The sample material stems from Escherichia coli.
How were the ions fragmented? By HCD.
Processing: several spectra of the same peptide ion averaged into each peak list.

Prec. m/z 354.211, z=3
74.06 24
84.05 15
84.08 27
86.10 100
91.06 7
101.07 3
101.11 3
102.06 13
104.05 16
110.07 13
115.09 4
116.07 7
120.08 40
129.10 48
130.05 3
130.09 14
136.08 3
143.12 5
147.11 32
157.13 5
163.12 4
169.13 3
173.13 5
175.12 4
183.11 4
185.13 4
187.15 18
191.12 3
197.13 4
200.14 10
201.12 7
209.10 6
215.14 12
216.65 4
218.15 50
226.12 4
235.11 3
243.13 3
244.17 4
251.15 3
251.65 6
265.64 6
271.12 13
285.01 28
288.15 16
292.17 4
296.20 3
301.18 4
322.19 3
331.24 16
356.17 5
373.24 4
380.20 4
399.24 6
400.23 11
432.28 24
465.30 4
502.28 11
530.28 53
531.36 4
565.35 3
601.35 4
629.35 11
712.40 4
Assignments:
147.11  y1 +K
74.06  y1^2
218.15  y2 +A
331.24  y3 +I
432.28  y4 +T
216.65  y4^2
531.36  y5 +V
465.30  y8^2 +RIE
288.15  b2 +MR
201.12  b3^2 +I
530.28  b4 +E
265.64  b4^2
629.35  b5 +V
129.10  y1-H2O
130.09  y1-NH3
200.14  y2-H2O
322.19  y6-NH3^2
271.12  b2-NH3
373.24  a3
502.28  a4
601.35  a5
157.13  int. IA-CO
185.13  int. IA
187.15  int. TI-CO
197.13  int. TI-H2O
215.14  int. TI
243.13  int. IE
399.24  int. RIE
84.05  imm. E-H2O
84.08  imm. K-NH3
86.10  imm. L/I
101.11  imm. K
102.06  imm. E
104.05  imm. M
Possible identities:
- MRIEVTIAK, probability 99%
Modified residues: none | Elemental formula: C46H85N13O13S | Share of listed intensity explained: 75% | Source protein: DNA damage-inducible protein I (dinI, P0ABR1) | Position in protein: 1-9 | Organism: Escherichia coli